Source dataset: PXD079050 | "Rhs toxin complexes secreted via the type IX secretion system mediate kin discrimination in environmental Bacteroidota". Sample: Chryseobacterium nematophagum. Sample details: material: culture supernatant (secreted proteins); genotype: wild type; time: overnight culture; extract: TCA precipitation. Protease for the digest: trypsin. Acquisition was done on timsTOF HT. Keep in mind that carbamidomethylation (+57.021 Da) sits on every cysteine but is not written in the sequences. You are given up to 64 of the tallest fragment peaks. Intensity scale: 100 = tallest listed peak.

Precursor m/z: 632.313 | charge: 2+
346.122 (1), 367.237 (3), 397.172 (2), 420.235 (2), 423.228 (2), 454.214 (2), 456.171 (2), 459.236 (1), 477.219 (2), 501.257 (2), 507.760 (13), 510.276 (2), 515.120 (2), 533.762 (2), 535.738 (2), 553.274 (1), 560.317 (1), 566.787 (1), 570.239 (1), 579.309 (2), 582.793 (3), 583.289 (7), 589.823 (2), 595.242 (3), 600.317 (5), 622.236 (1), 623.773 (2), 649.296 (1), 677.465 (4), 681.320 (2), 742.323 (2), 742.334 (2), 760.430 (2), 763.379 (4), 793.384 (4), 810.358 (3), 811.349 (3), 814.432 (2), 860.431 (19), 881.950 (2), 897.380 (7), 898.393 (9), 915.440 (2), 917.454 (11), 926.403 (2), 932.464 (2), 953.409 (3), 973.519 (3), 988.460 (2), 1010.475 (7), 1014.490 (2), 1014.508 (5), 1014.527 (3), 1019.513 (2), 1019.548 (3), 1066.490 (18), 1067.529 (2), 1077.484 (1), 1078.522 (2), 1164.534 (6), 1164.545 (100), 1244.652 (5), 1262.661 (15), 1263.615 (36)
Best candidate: VPGISEEEFQ[+0.9840]K
Estimated probability: 70%
Not ruled out: none close
Peaks accounted for:
367.237  b4
397.172  y6-NH3++
423.228  y3
681.320  y5
810.358  y6
897.380  y7
988.460  b9
1010.475  y8
1164.545  y10
1263.615  precursor